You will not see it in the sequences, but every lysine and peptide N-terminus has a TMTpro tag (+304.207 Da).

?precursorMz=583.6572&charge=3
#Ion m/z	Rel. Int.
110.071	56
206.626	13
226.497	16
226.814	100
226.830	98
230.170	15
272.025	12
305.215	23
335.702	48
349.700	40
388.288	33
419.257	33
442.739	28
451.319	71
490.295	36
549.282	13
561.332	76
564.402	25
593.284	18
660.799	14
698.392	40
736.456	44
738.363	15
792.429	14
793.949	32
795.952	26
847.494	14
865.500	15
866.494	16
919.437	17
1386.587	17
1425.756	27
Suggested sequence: GQAHWEGDIK (confident, 99%)
Mods: only the fixed ones; Molecular formula: C66[13C]14H123N17[15N]4O22; Calculated mass: 1747.9503 Da; Error: -0.3 ppm; Intensity explained: 46%; Backbone bonds with an ion: 7 of 9
Peaks accounted for: 561.332 b3+, 451.319 y1+, 110.071 imm(H), 736.456 y4+, 698.392 b4+, 349.700 b4++, 490.295 b2+, 442.739 b5++, 564.402 y2+, 305.215 cleaved tag, 593.284 b8++, 865.500 y5+, 847.494 y5-H2O+

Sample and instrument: Protein digestion was performed with trypsin. Acquisition was done on Orbitrap Fusion Lumos.